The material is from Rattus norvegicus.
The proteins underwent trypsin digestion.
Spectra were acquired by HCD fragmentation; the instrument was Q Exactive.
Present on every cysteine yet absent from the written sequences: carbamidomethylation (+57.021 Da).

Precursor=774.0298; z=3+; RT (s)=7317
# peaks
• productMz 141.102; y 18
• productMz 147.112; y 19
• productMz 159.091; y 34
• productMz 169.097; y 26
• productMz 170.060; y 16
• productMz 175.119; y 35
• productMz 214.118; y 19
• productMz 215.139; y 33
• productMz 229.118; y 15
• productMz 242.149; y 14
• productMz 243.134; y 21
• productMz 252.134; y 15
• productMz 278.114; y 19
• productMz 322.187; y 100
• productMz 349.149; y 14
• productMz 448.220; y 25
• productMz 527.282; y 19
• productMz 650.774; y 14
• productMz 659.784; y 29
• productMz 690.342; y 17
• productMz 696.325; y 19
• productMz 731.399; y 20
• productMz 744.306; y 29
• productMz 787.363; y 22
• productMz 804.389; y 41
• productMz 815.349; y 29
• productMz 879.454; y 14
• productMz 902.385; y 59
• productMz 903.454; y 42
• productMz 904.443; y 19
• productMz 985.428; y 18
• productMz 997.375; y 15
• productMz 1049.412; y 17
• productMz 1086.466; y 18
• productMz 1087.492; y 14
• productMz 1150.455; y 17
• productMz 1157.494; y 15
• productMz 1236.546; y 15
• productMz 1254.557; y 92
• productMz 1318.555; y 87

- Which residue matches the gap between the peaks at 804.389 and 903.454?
  Spacing 99.065 -> valine (V), residue mass 99.068.

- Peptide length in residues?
  Residue count: 21.

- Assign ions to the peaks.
  y1	175.119
y2	322.187
y5	744.306
y6	815.349
y7	902.385
y8	1049.412
y9	1150.455
y11	1318.555
y11(2+)	659.784
b2	243.134
b6	527.282
b7	690.342
b8	804.389
b9	903.454
y9-CH4SO	1086.466
y11-CH4SO	1254.557
y11-H2O(2+)	650.774
b8-NH3	787.363
a2	215.139
internal PA-CO	141.102
internal PA	169.097
internal NV	214.118
internal YN	278.114
internal AYN	349.149
internal VAYN	448.220

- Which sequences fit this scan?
  LEGGVAYNVVPATM[Oxidation]SACFDFR (almost certain)

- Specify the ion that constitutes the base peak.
  Ion: y2. m/z: 322.187. Corresponds to the last 2 residues (FR), charge 1+.

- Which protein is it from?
  Aminoacylase-1A (Acy1a, Q6AYS7), residues 256 to 276; number of other genes with the same peptide: 3.